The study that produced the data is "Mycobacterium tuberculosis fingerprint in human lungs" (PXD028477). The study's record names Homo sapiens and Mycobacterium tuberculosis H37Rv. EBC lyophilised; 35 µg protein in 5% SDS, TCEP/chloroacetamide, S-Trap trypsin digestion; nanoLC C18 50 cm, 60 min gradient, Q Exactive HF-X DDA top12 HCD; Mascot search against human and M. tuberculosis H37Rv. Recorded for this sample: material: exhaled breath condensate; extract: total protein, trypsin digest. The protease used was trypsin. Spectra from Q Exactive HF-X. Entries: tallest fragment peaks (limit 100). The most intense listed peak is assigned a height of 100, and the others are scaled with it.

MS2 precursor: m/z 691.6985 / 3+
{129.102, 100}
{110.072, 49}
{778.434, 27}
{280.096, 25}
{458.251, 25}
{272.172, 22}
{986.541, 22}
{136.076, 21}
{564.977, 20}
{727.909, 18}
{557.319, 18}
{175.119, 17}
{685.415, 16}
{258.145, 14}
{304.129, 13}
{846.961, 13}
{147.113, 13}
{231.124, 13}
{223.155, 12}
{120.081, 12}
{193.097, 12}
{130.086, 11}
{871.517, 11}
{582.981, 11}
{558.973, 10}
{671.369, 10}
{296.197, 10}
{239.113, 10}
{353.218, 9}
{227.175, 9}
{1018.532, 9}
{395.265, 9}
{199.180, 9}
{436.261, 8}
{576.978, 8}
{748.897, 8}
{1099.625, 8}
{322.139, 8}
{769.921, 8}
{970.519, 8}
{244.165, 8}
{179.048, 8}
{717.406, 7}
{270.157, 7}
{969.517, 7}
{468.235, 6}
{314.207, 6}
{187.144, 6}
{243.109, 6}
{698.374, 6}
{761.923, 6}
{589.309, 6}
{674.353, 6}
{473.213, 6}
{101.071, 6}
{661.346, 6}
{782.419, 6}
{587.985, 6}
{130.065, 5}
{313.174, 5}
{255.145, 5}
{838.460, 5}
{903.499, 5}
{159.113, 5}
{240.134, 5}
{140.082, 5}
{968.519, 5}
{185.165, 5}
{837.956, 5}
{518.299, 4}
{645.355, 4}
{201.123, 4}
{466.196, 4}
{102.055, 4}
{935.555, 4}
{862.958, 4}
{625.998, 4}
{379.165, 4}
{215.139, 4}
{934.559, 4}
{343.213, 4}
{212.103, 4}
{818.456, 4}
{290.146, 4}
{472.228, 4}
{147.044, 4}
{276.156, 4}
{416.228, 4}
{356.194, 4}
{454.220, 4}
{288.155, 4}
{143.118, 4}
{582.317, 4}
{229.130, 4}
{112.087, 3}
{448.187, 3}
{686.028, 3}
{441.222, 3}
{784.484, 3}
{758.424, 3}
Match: no peptide assigned
Neutral mass: 2072.074 Da